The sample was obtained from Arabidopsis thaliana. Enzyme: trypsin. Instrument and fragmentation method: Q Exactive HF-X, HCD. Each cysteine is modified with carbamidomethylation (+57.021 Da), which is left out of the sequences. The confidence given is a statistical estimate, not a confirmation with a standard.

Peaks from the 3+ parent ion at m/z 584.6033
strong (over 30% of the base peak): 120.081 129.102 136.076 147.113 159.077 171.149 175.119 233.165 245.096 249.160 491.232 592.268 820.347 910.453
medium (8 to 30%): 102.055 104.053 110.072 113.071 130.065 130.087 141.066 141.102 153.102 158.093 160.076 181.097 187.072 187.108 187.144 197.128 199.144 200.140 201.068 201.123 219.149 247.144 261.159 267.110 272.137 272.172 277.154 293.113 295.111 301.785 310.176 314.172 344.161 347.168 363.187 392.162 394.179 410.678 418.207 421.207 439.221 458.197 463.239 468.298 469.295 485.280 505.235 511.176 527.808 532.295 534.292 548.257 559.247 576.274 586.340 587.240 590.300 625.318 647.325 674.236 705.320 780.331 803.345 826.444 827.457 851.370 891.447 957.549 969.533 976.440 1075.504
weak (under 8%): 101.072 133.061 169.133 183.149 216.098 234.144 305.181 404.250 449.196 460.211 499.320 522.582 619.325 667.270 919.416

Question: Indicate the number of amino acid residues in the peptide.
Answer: The peptide is 15 residues long.

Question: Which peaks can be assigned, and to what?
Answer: 147.113 = y1 +K, 310.176 = y2 +Y, 439.221 = y3 +E, 576.274 = y4 +H, 705.320 = y5 +E, 820.347 = y6 +N(deam), 410.678 = y6++, 919.416 = y7 +V, 460.211 = y7++, 976.440 = y8 +G, 1075.504 = y9 +V, 522.582 = y13+++, 187.072 = b2 +DA, 803.345 = b14++, 129.102 = y1-H2O, 130.087 = y1-NH3, 421.207 = y3-H2O, 559.247 = y4-NH3, 344.161 = y5-H2O++, 159.077 = a2, 392.162 = internal-PM(ox)F, 394.179 = internal-M(ox)FV, 491.232 = internal-PM(ox)FV, 511.176 = internal-N(deam)EHE, 590.300 = internal-PM(ox)FVV, 647.325 = internal-PM(ox)FVVG, 102.055 = Imm-E, 104.053 = Imm-M, 110.072 = Imm-H, 120.081 = Imm-F, 136.076 = Imm-Y

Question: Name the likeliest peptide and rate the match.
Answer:
1) DAPM(ox)FVVGVN(deam)EHEYK - 0.98